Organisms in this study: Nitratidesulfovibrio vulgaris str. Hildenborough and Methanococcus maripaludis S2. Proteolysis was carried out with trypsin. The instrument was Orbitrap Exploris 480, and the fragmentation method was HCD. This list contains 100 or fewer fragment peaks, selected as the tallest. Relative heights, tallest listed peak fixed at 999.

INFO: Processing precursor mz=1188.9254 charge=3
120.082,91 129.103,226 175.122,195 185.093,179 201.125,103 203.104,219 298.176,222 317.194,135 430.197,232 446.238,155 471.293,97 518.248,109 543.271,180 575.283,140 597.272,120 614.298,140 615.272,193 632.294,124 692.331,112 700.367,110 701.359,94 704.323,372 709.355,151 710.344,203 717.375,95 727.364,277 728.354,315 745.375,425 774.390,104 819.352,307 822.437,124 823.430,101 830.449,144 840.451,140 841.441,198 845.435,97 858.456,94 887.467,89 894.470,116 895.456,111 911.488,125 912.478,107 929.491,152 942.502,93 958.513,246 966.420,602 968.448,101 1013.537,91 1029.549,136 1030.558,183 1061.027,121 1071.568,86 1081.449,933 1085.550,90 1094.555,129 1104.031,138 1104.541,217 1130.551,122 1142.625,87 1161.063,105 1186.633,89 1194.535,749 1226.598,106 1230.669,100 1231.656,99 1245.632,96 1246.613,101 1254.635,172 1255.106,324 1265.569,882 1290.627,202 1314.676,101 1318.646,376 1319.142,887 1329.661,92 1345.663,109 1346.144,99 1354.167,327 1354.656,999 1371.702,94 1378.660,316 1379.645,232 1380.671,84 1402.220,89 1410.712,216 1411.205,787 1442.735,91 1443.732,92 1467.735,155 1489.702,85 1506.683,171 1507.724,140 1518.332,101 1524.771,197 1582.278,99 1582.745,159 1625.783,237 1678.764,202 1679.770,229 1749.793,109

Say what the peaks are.
y1 = 175.122 | y3 = 317.194 | y4 = 446.238 | y5 = 575.283 | y6 = 704.323 | y7 = 819.352 | y8 = 966.420 | y9 = 1081.449 | y10 = 1194.535 | y11 = 1265.569 | y12 = 1378.660 | y15 = 1678.764 | y16 = 1749.793 | y20^2 = 1104.031 | y25^2 = 1318.646 | y26^2 = 1354.167 | y27^2 = 1410.712 | b2 = 203.104 | b5 = 518.248 | b6 = 632.294 | b7 = 745.375 | b8 = 858.456 | b9 = 929.491 | b13 = 1245.632 | y13-NH3 = 1489.702 | b2-H2O = 185.093 | b3-H2O = 298.176 | b6-NH3 = 615.272 | b7-H2O = 727.364 | b7-NH3 = 728.354 | b8-H2O = 840.451 | b8-NH3 = 841.441 | b9-H2O = 911.488 | b9-NH3 = 912.478 | b22-NH3^2 = 1085.550 | LS internal = 201.125 | LSDN internal = 430.197 | immonium F = 120.082 | y20^2 13C = 1104.541 | y25^2 13C = 1319.142 | y15 13C = 1679.770

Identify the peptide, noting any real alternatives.
TTLSDNLLAGAGMISKELAGDQLALDFDEEEAAR
Match confidence: 0.99
Also possible: none close

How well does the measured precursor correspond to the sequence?
The m/z should be 1188.9173 in theory, so the error is +6.8 ppm.

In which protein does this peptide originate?
Elongation factor 2 (fusA, Q6LXI2, Methanococcus maripaludis), residues 35 to 68.

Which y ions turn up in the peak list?
y1, y3, y4, y5, y6, y7, y8, y9, y10, y11, y12, y15, y16, y20, y25, y26 and y27.